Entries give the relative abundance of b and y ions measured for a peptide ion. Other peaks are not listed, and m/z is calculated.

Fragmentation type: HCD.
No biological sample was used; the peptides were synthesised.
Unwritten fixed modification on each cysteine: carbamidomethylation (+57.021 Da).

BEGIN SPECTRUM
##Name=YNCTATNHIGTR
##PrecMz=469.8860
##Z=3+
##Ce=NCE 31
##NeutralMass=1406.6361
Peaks
175.119, int 176 y1
278.114, int 650 b2
292.169, int 325 y5 2+
333.188, int 999 y3
349.191, int 198 y6 2+
399.714, int 368 y7 2+
435.233, int 621 y8 2+
438.144, int 74 b3
446.272, int 717 y4
485.757, int 492 y9 2+
565.772, int 428 y10 2+
583.331, int 367 y5
622.794, int 184 y11 2+
697.374, int 268 y6
798.422, int 405 y7
869.459, int 443 y8
970.506, int 243 y9
END SPECTRUM

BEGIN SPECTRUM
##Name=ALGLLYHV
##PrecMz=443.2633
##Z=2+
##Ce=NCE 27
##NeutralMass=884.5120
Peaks
118.086, int 65 y1
185.128, int 371 b2
242.150, int 150 b3
255.145, int 527 y2
418.208, int 216 y3
531.293, int 201 y4
644.377, int 83 y5
701.398, int 999 y6
814.482, int 34 y7
END SPECTRUM

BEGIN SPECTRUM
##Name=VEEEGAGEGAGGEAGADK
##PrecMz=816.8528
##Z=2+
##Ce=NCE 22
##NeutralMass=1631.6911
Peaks
147.113, int 62 y1
229.118, int 301 b2
262.140, int 136 y2
333.177, int 61 y3
358.161, int 207 b3
390.198, int 218 y4
461.235, int 178 y5
487.203, int 279 b4
544.225, int 99 b5
545.244, int 10 y13 2+
573.755, int 42 y14 2+
590.278, int 52 y6
615.262, int 421 b6
638.276, int 141 y15 2+
647.299, int 132 y7
672.284, int 121 b7
702.797, int 788 y16 2+
704.321, int 504 y8
767.319, int 162 y17 2+
775.358, int 158 y9
801.326, int 433 b8
832.380, int 862 y10
858.348, int 79 b9
929.385, int 249 b10
961.422, int 209 y11
986.406, int 70 b11
1018.444, int 999 y12
1043.428, int 22 b12
1089.481, int 211 y13
1146.502, int 555 y14
1172.470, int 102 b13
1243.507, int 100 b14
1275.545, int 227 y15
1300.529, int 28 b15
1371.566, int 78 b16
1404.587, int 153 y16
1486.593, int 69 b17
END SPECTRUM

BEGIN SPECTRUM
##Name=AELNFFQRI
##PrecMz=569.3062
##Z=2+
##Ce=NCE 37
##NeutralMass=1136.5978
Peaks
132.102, int 20 y1
201.087, int 779 b2
288.203, int 163 y2
314.171, int 55 b3
416.262, int 236 y3
428.214, int 18 b4
563.330, int 588 y4
710.398, int 641 y5
824.441, int 999 y6
937.525, int 516 y7
1066.568, int 23 y8
END SPECTRUM

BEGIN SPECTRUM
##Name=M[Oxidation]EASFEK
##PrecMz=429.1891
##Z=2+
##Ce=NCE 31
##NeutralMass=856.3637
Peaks
147.113, int 999 y1
276.155, int 392 y2
277.085, int 199 b2
348.122, int 162 b3
423.224, int 429 y3
510.256, int 773 y4
581.293, int 992 y5
710.336, int 349 y6
END SPECTRUM